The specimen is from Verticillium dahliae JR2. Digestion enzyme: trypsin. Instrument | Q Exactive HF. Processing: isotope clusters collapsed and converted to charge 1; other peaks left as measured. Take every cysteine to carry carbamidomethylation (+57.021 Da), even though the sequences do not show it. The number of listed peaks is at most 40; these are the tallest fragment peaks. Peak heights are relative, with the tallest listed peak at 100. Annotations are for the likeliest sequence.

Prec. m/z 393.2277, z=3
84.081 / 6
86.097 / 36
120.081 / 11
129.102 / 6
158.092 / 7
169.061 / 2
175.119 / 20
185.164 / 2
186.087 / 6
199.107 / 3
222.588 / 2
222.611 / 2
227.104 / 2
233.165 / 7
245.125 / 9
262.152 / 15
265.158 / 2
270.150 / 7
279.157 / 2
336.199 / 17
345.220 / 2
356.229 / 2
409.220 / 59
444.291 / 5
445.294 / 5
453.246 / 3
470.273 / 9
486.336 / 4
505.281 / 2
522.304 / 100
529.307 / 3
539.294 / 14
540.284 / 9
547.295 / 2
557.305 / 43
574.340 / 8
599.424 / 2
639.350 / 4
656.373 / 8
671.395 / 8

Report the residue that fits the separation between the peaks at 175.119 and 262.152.
The residue mass of serine (S) is 87.032, which matches the gap of 87.033.

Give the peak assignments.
{"y1 +R": 175.119, "y2 +S": 262.152, "y3 +F": 409.220, "y4 +I": 522.304, "b4": 356.229, "b5 +N": 470.273, "b6 +S": 557.305, "b6^2": 279.157, "b7 +V": 656.373, "y1-NH3": 158.092, "y2-NH3": 245.125, "y4-NH3": 505.281, "b5-NH3": 453.246, "b6-H2O": 539.294, "b6-NH3": 540.284, "b6-H2O^2": 270.150, "b7-NH3": 639.350, "a6": 529.307, "immonium K-NH3": 84.081, "immonium L/I": 86.097, "immonium F": 120.081}

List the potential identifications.
KGLGNSVIFSR (very strong)